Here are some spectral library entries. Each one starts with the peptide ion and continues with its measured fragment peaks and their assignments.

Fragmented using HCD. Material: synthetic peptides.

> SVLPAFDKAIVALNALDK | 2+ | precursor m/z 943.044
120.081 | 13 (F immonium); 129.102 | 45 (y1-H2O); 130.086 | 19 (y1-NH3); 141.102 | 28; 147.113 | 30 (y1); 159.113 | 100 (a2);
169.097 | 51 (b2-H2O); 183.149 | 14; 187.108 | 94 (b2); 195.112 | 14; 211.144 | 19; 226.119 | 14;
227.102 | 15; 244.129 | 17 (y2-H2O); 256.145 | 24; 262.139 | 45 (y2); 268.165 | 22; 282.180 | 16 (b3-H2O);
284.139 | 31; 284.194 | 19 (int. AIV); 296.160 | 14; 299.171 | 24 (int. ALN); 300.192 | 13 (b3); 308.197 | 18;
316.165 | 26 (int. PAF); 324.155 | 60; 333.191 | 24; 353.256 | 16; 355.235 | 13 (int. AIVA); 365.218 | 37;
370.207 | 17 (int. ALNA); 375.224 | 24 (y3); 430.246 | 57; 431.191 | 56 (int. PAFD); 446.260 | 27 (y4); 450.308 | 38;
478.302 | 35; 559.288 | 37 (int. PAFDK); 560.301 | 30 (y5); 563.392 | 19; 591.388 | 21; 612.312 | 29;
619.309 | 17; 625.290 | 13; 630.324 | 45 (int. PAFDKA); 647.303 | 28; 656.336 | 17; 673.388 | 23 (y6);
710.461 | 14; 738.455 | 23; 743.407 | 34; 744.424 | 50 (y7); 753.393 | 80; 781.495 | 20;
793.453 | 15 (y15 2+); 809.493 | 45; 842.478 | 27; 843.491 | 40 (y8); 913.513 | 20; 956.579 | 25 (y9);
1026.587 | 16; 1027.607 | 30 (y10); 1076.539 | 40; 1132.639 | 13
How sure: 99%

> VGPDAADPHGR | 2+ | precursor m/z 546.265
157.097 | 1 (b2); 175.118 | 1 (y1); 213.087 | 2 (int. PD); 232.140 | 4 (y2); 254.150 | 1 (b3); 266.125 | 1;
270.109 | 1 (int. GPD); 341.145 | 1 (int. GPDA); 351.167 | 1 (b4-H2O); 369.177 | 7 (b4); 412.220 | 2 (a5); 422.202 | 3 (b5-H2O);
440.215 | 9 (b5); 466.252 | 36 (y4); 468.220 | 100 (y9 2+); 470.190 | 3 (int. PDAAD); 483.255 | 1 (a6); 496.731 | 45 (y10 2+);
511.253 | 6 (b6); 537.261 | 12 (p-H2O 2+); 542.718 | 1; 581.278 | 11 (y5); 608.263 | 2 (b7-H2O); 626.279 | 22 (b7);
652.317 | 18 (y6); 723.351 | 9 (y7); 827.442 | 1; 838.383 | 3 (y8); 860.394 | 3 (b9); 935.431 | 2 (y9);
992.456 | 2 (y10)
How sure: 99%